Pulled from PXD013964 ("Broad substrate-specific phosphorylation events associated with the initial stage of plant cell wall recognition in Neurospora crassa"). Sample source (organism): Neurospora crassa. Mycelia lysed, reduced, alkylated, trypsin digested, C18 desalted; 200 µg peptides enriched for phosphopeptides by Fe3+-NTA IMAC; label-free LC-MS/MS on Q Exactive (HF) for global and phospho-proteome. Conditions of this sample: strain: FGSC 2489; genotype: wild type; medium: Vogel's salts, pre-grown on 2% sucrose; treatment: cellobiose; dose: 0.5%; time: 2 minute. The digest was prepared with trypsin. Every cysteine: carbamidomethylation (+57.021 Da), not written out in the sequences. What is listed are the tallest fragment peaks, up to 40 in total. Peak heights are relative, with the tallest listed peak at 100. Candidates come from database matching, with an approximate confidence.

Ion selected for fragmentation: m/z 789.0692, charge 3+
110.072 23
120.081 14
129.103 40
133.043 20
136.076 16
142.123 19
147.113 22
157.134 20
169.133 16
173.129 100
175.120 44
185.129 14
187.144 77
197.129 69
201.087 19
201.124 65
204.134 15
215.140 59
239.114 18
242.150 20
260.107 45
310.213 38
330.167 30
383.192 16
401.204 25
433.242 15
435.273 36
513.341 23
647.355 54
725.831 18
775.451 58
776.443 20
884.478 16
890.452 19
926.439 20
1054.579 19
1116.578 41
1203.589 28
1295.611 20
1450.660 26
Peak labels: [(147.11, "y1"), (204.13, "y2"), (433.24, "y4"), (201.12, "b2"), (330.17, "b3"), (401.20, "b4"), (129.10, "y1-H2O"), (383.19, "b4-H2O"), (173.13, "a2"), (242.15, "ALG internal"), (133.04, "imm(C(cam))")]
Best hit: SLEALGAVTDICSDKTGTLTQGK - 90%
Modifications: only the fixed ones; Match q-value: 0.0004; Protein: P-type Na(+) transporter (ena-1, Q1K506); Residues: 372-394; Protein's organism: Neurospora crassa; Precursor neutral mass: 2364.186 Da; Residues whose order the peaks leave open: S1-L2, L5-L19, T20-Q21